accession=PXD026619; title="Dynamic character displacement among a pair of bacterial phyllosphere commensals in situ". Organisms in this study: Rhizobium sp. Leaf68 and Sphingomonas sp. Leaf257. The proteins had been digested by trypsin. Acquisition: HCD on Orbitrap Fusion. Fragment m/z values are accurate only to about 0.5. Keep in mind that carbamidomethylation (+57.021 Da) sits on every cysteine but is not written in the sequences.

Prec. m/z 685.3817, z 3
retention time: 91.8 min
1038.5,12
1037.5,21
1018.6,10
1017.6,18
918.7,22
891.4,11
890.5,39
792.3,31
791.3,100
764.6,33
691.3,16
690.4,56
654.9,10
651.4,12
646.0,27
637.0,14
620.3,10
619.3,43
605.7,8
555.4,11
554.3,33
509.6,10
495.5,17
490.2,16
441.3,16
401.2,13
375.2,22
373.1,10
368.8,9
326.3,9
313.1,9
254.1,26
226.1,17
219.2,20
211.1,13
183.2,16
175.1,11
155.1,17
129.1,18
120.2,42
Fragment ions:
mz,ion
791.3,y7
690.4,y6
619.3,y5
120.2,Imm-F
890.5,y8
764.6,b8
554.3,b6
792.3,y7+i
646.0,y12(2+)
375.2,y3
918.7,b10
1037.5,y9
1017.6,b11
691.3,y6+i
490.2,y4
441.3,b5
637.0,y12-H2O(2+)
651.4,b7
1038.5,y9+i
175.1,y1
555.4,b6+i
891.4,y8+i
1018.6,b11+i
620.3,y5+i
509.6,b11(2+)
313.1,b3
326.3,b7(2+)
Match: LKAAGLPLPGVFVTAEDAER - 99%
Error: +1.2 ppm | Share of listed intensity explained: 77% | Bond coverage: 14 of 19 | Neutral mass: 2053.123 Da